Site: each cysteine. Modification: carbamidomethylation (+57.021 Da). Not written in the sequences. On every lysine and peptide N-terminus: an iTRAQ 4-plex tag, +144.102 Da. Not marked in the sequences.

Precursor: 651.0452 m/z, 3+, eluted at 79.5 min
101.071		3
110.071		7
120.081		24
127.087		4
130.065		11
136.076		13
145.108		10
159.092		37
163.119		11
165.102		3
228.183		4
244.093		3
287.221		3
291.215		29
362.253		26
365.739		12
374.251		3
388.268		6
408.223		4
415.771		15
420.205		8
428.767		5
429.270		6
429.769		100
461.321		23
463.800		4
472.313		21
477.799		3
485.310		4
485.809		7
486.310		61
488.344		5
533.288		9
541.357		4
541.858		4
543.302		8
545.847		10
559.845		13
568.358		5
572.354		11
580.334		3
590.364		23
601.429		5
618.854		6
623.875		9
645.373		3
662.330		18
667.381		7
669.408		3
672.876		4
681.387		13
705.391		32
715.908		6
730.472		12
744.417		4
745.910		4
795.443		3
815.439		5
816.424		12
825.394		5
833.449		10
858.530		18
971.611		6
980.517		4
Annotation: y(1) = 291.215, y(2) = 362.253, y(3) = 461.321, y(4) = 590.364, y(5) = 705.391, y(6) = 833.449, y(7) = 980.517, b(2) = 488.344, b(3) = 601.429, b(4) = 730.472, b(4)++ = 365.739, b(5) = 858.530, b(5)++ = 429.769, b(6) = 971.611, b(6)++ = 486.310, b(7)++ = 559.845, b(8)++ = 623.875, b(9)++ = 681.387, b(10)++ = 745.910, b(11)++ = 795.443, y(4)-H2O = 572.354, y(6)-H2O = 815.439, y(6)-NH3 = 816.424, y(6)-H2O++ = 408.223, b(6)-NH3++ = 477.799, b(9)-NH3++ = 672.876, parent-NH3+++ = 645.373, internal-QD = 244.093, imm. Q = 101.071, imm. F = 120.081, whole tag = 145.108
Ranked matches:
1. AKLEQLFQDEVAK (confidence 99%)
Theoretical neutral mass: 1950.1151 Da
Share of listed intensity explained: 65%
Source protein: Plectin (PLEC, Q15149)
Measured neutral mass: 1950.114 Da

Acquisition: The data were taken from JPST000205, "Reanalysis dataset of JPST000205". The specimen is from Homo sapiens. Sample details: strain: HCT116; material: cells; health: colorectal cancer; itraq mix: metastatic clone (116, 117) vs non-metastatic parent clone (114, 115). Cleaved with trypsin. Tandem mass spectra were obtained on LTQ Orbitrap Velos.